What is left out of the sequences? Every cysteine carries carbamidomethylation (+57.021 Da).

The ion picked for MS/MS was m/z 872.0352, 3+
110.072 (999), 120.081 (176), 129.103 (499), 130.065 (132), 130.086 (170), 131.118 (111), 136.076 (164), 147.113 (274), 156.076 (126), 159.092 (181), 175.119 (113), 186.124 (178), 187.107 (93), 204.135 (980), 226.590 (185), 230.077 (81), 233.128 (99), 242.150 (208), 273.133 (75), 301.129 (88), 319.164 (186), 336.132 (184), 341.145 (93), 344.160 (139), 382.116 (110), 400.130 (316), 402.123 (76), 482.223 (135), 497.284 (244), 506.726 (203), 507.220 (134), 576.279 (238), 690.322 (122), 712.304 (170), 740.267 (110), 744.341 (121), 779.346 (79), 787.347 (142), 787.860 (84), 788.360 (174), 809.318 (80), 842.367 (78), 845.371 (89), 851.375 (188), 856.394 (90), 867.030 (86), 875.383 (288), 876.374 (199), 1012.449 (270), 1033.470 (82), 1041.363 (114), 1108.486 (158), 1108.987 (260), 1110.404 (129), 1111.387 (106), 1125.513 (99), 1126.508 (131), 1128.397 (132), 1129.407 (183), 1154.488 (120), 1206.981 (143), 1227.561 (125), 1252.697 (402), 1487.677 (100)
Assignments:
147.11: y1 +K
204.14: y2 +G
319.16: y3 +D
482.22: y4 +Y
712.30: y6 +TE
875.38: y7 +Y
1012.45: y8 +H
506.73: y8^2+
1125.51: y9 +L
787.35: y13^2+
400.13: b3 +M(ox)DH
740.27: b6 +PEN
1041.36: b8 +WD
1128.40: b9 +S
129.10: y1-H2O
130.09: y1-NH3
186.12: y2-H2O
187.11: y2-NH3
1108.49: y9-NH3
336.13: b3-CH4SO
382.12: b3-H2O
1110.40: b9-H2O
1111.39: b9-NH3
273.13: int. NW-CO
301.13: int. NW
341.15: int. PEN
110.07: imm(H)
136.08: imm(Y)
159.09: imm(W)
1126.51: y9 13C
1129.41: b9 13C
Best hit: M(ox)DHPENWDSPYTLHYTEYDGK (0.99)
Mods: oxidation on M1 | Explained intensity: 60% | Cleavages seen: 12 of 20 | Observed mass: 2613.084 Da

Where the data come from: Species sampled: Arabidopsis thaliana. Recorded for this sample: strain: Col-0; genotype: wild type; treatment: 15N metabolic labelling. Digest: trypsin. Setup: Orbitrap Exploris 240, HCD.